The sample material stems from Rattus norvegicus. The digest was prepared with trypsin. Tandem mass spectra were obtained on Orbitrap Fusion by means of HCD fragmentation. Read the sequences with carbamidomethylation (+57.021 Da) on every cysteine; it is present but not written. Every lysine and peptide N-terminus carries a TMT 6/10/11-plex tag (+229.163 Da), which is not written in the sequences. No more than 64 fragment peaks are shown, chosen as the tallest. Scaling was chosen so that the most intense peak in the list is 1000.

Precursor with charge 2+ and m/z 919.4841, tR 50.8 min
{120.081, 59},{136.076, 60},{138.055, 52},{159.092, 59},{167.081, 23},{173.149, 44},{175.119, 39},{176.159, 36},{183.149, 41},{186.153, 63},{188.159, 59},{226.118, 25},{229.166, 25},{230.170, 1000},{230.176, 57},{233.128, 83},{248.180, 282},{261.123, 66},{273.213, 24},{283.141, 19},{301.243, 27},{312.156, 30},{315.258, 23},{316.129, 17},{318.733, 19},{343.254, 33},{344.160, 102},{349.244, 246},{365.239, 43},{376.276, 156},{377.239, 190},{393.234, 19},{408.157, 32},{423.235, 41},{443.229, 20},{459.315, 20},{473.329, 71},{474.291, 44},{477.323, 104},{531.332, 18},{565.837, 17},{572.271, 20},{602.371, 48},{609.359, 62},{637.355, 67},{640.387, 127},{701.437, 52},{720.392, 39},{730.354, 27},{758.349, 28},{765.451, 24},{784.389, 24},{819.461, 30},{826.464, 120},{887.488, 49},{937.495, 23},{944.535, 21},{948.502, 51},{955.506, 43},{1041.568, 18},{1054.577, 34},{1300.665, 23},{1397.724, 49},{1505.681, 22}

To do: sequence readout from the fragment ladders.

Given a precursor m/z of 919.4841 and a charge of 2+, the neutral mass equals 1836.954 Da.

y ladder, read from the C-terminal end, beginning with water plus a proton (19.018):
y1 376.276: +357.258 = K(+229.16)
y2 477.323: +101.047 = T
y3 640.387: +163.064 = Y
y4 826.464: +186.077 = W
y5 955.506: +129.042 = E
y6 1054.577: +99.071 = V
Step from the last y ion to MH+: 783.38 = a gap, left open

The b series is read from the N-terminus and starts from a proton (1.007):
b1 377.239: +376.232 = F with the terminal +229.16
b2 474.291: +97.052 = P
b3 637.355: +163.064 = Y
b4 784.389: +147.034 = M(+15.99)

The matched peptide reads FPYM[Oxidation]VEWYTK and has a calculated mass of 1836.953 Da.

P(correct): 0.99
Labelled peaks: y1 376.276 | y2 477.323 | y3 640.387 | y4 826.464 | y5 955.506 | y6 1054.577 | b1 377.239 | b2 474.291 | b3 637.355 | b4 784.389 | y2-H2O 459.315 | y5-H2O 937.495 | y9-CH4SO 1397.724 | b4-CH4SO 720.392 | b5-CH4SO 819.461 | b6-CH4SO 948.502 | a1 349.244 | a3 609.359 | parent-CH4SO(2+) 887.488 | internal-PYM[Oxidation] 408.157 | imm. F 120.081 | imm. Y 136.076 | imm. W 159.092 | cleaved tag 230.170